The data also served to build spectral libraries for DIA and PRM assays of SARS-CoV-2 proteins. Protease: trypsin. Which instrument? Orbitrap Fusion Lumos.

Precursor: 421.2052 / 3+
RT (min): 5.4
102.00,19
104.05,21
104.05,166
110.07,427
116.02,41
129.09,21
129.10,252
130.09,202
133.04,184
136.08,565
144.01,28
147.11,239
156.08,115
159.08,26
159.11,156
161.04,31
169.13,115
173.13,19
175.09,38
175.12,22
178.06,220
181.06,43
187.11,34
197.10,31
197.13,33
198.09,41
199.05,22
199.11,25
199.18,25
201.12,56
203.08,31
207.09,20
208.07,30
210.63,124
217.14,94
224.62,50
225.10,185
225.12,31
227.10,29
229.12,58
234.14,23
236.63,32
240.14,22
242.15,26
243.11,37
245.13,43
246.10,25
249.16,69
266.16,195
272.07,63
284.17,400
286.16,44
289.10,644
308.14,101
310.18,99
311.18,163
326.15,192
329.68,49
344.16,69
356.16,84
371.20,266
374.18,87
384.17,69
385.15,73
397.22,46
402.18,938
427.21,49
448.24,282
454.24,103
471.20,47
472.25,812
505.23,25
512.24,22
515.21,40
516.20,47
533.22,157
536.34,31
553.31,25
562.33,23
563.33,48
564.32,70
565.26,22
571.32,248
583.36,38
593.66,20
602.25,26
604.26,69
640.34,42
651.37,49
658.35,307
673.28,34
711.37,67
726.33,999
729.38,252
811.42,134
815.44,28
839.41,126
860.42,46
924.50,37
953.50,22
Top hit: C[Carbamidomethyl]QLMASVTSHK [0.99]
Mods: carbamidomethylation on C1
Calculated monoisotopic mass: 1260.5955 Da
Share of listed intensity explained: 63%
Backbone bonds with an ion: 9 of 10
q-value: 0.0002
Measured neutral mass: 1260.594 Da
Stretches of unproven order: C1-Q2
Interpreted peaks: immonium M = 104.05, immonium H = 110.07, y1-H2O = 129.10, y1-NH3 = 130.09, a1 = 133.04, y1 = 147.11, internal-AS = 159.08, internal-SV-CO = 159.11, internal-VT-CO = 173.13, internal-MA-CO = 175.09, internal-SV = 187.11, internal-SH-CO = 197.10, internal-VT = 201.12, internal-MA = 203.08, internal-SH-H2O = 207.09, internal-LM-CO = 217.14, internal-SH = 225.10, y4²⁺ = 236.63, internal-QL = 242.15, internal-LM = 245.13, y2-H2O = 266.16, b2-NH3 = 272.07, y2 = 284.17, y5²⁺ = 286.16, b2 = 289.10, internal-TSH-H2O = 308.14, internal-TSH = 326.15, y6²⁺ = 329.68, y3 = 371.20, a3 = 374.18, b3-H2O = 384.17, b3-NH3 = 385.15, b3 = 402.18, y4-H2O = 454.24, y4 = 472.25, b4-H2O = 515.21, b4-NH3 = 516.20, b4 = 533.22, y5-H2O = 553.31, y5 = 571.32, b5 = 604.26, y6-H2O = 640.34, y6 = 658.35, b6-H2O = 673.28, y7-H2O = 711.37, y7 = 729.38, y8 = 860.42